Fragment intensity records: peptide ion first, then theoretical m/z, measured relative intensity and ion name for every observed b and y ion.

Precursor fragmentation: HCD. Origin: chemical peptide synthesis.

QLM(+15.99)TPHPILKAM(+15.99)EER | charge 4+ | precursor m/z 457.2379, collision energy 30
(175.119 15) (y1)
(304.162 12) (y2)
(368.202 45) (y9^3)
(390.189 9) (y6^2)
(392.558 8) (b10^3)
(413.889 27) (y10^3)
(433.204 8) (y3)
(446.240 20) (y11^3)
(446.731 27) (y7^2)
(479.922 7) (y12^3)
(503.273 16) (y8^2)
(508.263 6) (b13^3)
(528.934 6) (y13^3)
(551.800 100) (y9^2)
(580.240 6) (y4)
(587.286 17) (b5)
(588.334 3) (b10^2)
(620.329 11) (y10^2)
(651.277 20) (y5)
(668.856 3) (y11^2)
(779.372 12) (y6)
(892.456 13) (y7)
(1102.593 7) (y9)

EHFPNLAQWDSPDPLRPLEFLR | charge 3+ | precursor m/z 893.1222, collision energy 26
(267.109 45) (b2)
(414.177 48) (b3)
(570.848 36) (y9^2)
(720.404 28) (y12^2)
(809.394 3) (b7)
(870.957 9) (y14^2)
(934.986 8) (y15^2)
(970.505 18) (y16^2)
(1084.068 6) (y18^2)
(1132.595 100) (y19^2)
(1140.689 5) (y9)
(1206.129 44) (y20^2)
(1238.559 5) (b10)
(1439.801 4) (y12)

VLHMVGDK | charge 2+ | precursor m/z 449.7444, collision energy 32
(147.113 26) (y1)
(213.160 8) (b2)
(262.140 9) (y2)
(319.161 20) (y3)
(343.668 100) (y6^2)
(350.219 26) (b3)
(400.210 28) (y7^2)
(418.230 34) (y4)
(481.259 8) (b4)
(549.270 49) (y5)
(580.328 3) (b5)
(637.349 1) (b6)
(686.329 48) (y6)
(752.376 3) (b7)
(799.413 11) (y7)

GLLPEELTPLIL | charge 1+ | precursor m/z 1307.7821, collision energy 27
(245.186 7) (y2)
(455.323 52) (y4)
(556.370 25) (y5)
(639.335 27) (b6)
(752.419 31) (b7)
(853.467 100) (b8)
(1024.593 27) (y9)
(1176.688 51) (b11)

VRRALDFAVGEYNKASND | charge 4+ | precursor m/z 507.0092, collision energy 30
(134.045 26) (y1)
(248.088 3) (y2)
(335.120 1) (y3)
(356.217 34) (b6^2)
(429.751 18) (b7^2)
(465.269 77) (b8^2)
(514.804 42) (b9^2)
(534.252 8) (y5)
(543.314 59) (b10^2)
(564.306 7) (b15^3)
(593.316 7) (b16^3)
(607.836 100) (b11^2)
(648.295 12) (y6)
(689.367 11) (b12^2)
(711.426 5) (b6)
(746.389 13) (b13^2)
(810.436 2) (b14^2)
(811.358 6) (y7)

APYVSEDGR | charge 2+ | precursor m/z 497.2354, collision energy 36
(169.097 34) (b2)
(175.119 5) (y1)
(232.140 67) (y2)
(332.160 18) (b3)
(347.167 12) (y3)
(431.229 3) (b4)
(461.717 13) (y8^2)
(476.210 7) (y4)
(563.242 99) (y5)
(662.310 98) (y6)
(825.374 100) (y7)
(922.427 6) (y8)